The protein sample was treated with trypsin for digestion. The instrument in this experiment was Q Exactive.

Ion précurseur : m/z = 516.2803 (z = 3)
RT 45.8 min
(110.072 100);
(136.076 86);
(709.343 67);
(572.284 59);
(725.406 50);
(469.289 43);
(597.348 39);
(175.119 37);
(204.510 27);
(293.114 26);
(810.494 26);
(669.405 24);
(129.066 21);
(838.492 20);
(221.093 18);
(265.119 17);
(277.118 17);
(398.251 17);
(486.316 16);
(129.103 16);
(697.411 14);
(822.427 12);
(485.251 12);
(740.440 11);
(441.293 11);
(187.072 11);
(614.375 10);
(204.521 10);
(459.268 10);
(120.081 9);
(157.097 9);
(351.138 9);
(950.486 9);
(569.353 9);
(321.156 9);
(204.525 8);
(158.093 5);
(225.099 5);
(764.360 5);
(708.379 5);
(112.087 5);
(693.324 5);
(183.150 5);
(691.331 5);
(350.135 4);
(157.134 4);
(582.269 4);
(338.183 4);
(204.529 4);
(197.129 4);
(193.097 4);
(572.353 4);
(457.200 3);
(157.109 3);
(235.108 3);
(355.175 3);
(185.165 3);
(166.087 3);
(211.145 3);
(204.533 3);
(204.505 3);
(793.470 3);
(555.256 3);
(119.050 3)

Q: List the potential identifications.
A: RLAGAQQIHSFYR
Chance of being right: 99%

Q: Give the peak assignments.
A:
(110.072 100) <immonium H>;
(136.076 86) <immonium Y>;
(709.343 67) <y5>;
(572.284 59) <y4>;
(725.406 50) <b7>;
(469.289 43) <b5>;
(597.348 39) <b6>;
(175.119 37) <y1>;
(204.510 27) <unassigned>;
(293.114 26) <unassigned>;
(810.494 26) <a8>;
(669.405 24) <unassigned>;
(129.066 21) <int AG>;
(838.492 20) <b8>;
(221.093 18) <unassigned>;
(265.119 17) <unassigned>;
(277.118 17) <unassigned>;
(398.251 17) <b4>;
(486.316 16) <unassigned>;
(129.103 16) <unassigned>;
(697.411 14) <a7>;
(822.427 12) <y6>;
(485.251 12) <y3>;
(740.440 11) <unassigned>;
(441.293 11) <a5>;
(187.072 11) <unassigned>;
(614.375 10) <unassigned>;
(204.521 10) <unassigned>;
(459.268 10) <unassigned>;
(120.081 9) <immonium F>;
(157.097 9) <unassigned>;
(351.138 9) <unassigned>;
(950.486 9) <y7>;
(569.353 9) <a6>;
(321.156 9) <y2-NH3>;
(204.525 8) <unassigned>;
(158.093 5) <y1-NH3>;
(225.099 5) <int HS>;
(764.360 5) <unassigned>;
(708.379 5) <b7-NH3>;
(112.087 5) <immonium R-NH3>;
(693.324 5) <unassigned>;
(183.150 5) <unassigned>;
(691.331 5) <y5-H2O>;
(350.135 4) <unassigned>;
(157.134 4) <unassigned>;
(582.269 4) <unassigned>;
(338.183 4) <y2>;
(204.529 4) <unassigned>;
(197.129 4) <unassigned>;
(193.097 4) <unassigned>;
(572.353 4) <unassigned>;
(457.200 3) <unassigned>;
(157.109 3) <y1-H2O>;
(235.108 3) <int SF>;
(355.175 3) <y5^2>;
(185.165 3) <unassigned>;
(166.087 3) <unassigned>;
(211.145 3) <unassigned>;
(204.533 3) <unassigned>;
(204.505 3) <unassigned>;
(793.470 3) <unassigned>;
(555.256 3) <y4-NH3>;
(119.050 3) <unassigned>

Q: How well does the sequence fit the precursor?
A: Taking 516.2794 as the calculated m/z, the error equals +1.7 ppm.

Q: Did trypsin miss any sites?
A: Count: 1. Location: after R1.